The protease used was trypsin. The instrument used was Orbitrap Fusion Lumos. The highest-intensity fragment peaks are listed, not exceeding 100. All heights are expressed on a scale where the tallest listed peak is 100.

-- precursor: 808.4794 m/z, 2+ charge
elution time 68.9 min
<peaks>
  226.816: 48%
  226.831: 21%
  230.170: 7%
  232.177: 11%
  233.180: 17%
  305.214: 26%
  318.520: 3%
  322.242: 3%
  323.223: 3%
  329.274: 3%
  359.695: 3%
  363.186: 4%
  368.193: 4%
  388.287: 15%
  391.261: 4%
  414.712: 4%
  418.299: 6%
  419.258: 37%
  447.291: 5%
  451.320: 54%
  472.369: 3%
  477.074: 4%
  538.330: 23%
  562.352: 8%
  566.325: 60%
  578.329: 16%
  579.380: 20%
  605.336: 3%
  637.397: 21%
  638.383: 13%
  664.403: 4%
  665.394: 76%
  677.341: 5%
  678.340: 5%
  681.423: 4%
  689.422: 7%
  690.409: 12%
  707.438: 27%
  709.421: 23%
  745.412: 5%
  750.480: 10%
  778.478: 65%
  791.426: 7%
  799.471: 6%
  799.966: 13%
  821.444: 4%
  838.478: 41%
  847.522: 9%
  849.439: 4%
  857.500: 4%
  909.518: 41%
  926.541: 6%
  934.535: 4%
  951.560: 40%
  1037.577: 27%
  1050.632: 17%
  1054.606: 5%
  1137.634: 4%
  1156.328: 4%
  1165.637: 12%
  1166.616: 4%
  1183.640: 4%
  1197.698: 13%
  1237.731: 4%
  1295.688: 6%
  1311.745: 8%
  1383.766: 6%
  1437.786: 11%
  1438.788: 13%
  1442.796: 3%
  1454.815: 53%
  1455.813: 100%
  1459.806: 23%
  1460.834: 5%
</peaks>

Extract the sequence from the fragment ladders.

At charge 2+, a precursor m/z of 808.4794 gives a neutral mass of 1614.944 Da.

From a start of water plus a proton (19.018), the y ions read from the C-terminal end:
y1 451.320: +432.302 = K(+304.21)
y2 579.380: +128.060 = Q
y3 707.438: +128.058 = Q
y4 838.478: +131.040 = M
y5 951.560: +113.082 = L/I
y6 1050.632: +99.072 = V
y7 1197.698: +147.066 = F
Interval from the last y ion to the full peptide (MH+): 418.25 = N with the terminal +304.21

b series, read from the N-terminus, beginning at a proton (1.007):
b1 419.258: +418.251 = N with the terminal +304.21
b2 566.325: +147.067 = F
b3 665.394: +99.069 = V
b4 778.478: +113.084 = L/I
b5 909.518: +131.040 = M
b6 1037.577: +128.059 = Q
b7 1165.637: +128.060 = Q
From the final b ion to the whole peptide (MH+ minus water): 432.30 = K(+304.21)

Peptide: [TMTpro]-NFVLMQQK[TMTpro] | calculated mass: 1614.941 Da. The mass differences alone cannot distinguish L from I.

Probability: 99%
Peak labels: 305.214: cleaved tag; 391.261: a1; 419.258: b1; 451.320: y1; 538.330: a2; 562.352: y2-NH3; 566.325: b2; 579.380: y2; 637.397: a3; 665.394: b3; 689.422: y3-H2O; 690.409: y3-NH3; 707.438: y3; 750.480: a4; 778.478: b4; 799.471: precursor-H2O++; 799.966: precursor-NH3++; 821.444: y4-NH3; 838.478: y4; 909.518: b5; 934.535: y5-NH3; 951.560: y5; 1037.577: b6; 1050.632: y6; 1137.634: a7; 1165.637: b7; 1197.698: y7